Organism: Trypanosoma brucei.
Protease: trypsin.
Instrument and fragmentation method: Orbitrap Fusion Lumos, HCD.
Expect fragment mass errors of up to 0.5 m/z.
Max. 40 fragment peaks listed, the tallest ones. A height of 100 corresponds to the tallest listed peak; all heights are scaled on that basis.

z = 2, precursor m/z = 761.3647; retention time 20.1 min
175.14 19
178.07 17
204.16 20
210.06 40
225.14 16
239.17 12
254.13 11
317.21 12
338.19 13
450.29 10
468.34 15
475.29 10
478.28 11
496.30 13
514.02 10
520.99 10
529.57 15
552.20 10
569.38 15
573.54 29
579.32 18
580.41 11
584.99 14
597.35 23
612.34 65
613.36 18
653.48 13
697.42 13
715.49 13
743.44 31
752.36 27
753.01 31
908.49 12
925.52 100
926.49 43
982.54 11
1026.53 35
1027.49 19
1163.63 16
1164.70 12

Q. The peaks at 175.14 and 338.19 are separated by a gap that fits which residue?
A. The distance between the peaks is 163.05, which fits the residue mass of tyrosine (Y), 163.06.

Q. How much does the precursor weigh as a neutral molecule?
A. Taking the proton mass 1.00728 off the m/z and then multiplying by 2 gives 1520.715 Da.

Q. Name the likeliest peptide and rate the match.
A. GTLSHTPTDHHYR
P(correct): 99%
Not ruled out: nothing close

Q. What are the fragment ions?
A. 925.52 [y7] | 612.34 [y4] | 926.49 [y7+i] | 1026.53 [y8] | 752.36 [prec-H2O^2] | 597.35 [b6] | 175.14 [y1] | 1027.49 [y8+i] | 579.32 [b6-H2O] | 613.36 [y4+i] | 1163.63 [y9] | 569.38 [a6] | 468.34 [a5] | 496.30 [b5] | 338.19 [y2] | 908.49 [y7-NH3] | 1164.70 [y9+i] | 478.28 [b5-H2O] | 254.13 [b3-H2O] | 475.29 [y3] | 514.02 [y8^2]

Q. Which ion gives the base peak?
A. At m/z 925.52 the ion is y7, which denotes the last 7 residues (PTDHHYR), charge 1+.

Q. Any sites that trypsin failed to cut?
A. No site was missed.

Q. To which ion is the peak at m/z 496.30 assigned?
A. The peak at m/z 496.30 is assigned to b5, which represents the first 5 residues (GTLSH), charge 1+.